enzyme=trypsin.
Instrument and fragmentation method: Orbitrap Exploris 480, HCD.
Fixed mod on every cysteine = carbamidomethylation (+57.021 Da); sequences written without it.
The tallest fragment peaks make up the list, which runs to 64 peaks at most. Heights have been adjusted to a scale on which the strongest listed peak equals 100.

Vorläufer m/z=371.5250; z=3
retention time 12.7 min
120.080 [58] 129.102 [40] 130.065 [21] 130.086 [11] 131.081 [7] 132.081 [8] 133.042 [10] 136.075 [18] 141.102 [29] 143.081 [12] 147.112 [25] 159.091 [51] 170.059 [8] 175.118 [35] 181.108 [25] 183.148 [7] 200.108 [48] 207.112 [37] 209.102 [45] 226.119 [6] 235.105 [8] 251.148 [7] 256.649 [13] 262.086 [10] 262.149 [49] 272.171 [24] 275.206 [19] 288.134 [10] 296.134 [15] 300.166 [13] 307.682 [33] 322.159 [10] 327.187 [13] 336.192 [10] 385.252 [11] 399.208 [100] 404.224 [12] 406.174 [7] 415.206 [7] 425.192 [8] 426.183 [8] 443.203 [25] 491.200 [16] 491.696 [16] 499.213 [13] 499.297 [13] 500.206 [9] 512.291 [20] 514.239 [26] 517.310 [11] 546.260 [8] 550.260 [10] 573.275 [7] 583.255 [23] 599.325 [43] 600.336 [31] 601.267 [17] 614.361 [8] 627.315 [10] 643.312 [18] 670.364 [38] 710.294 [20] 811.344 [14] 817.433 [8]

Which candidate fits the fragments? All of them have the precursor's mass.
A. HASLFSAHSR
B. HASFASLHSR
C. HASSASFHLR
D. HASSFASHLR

Option: B; peptide: HASFASLHSR. Count the b and y ions that match: 9 for A, 15 for B, 4 for C and 7 for D.

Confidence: firm
Fragment matches: 175.118 -> y1; 262.149 -> y2; 399.208 -> y3; 200.108 -> y3 2+; 512.291 -> y4; 256.649 -> y4 2+; 599.325 -> y5; 300.166 -> y5 2+; 670.364 -> y6; 817.433 -> y7; 209.102 -> b2; 296.134 -> b3; 443.203 -> b4; 514.239 -> b5; 601.267 -> b6; 425.192 -> b4-H2O; 583.255 -> b6-H2O; 181.108 -> a2; 415.206 -> a4; 573.275 -> a6; 207.112 -> int. SF-CO; 235.105 -> int. SF; 251.148 -> int. LH; 120.080 -> F immonium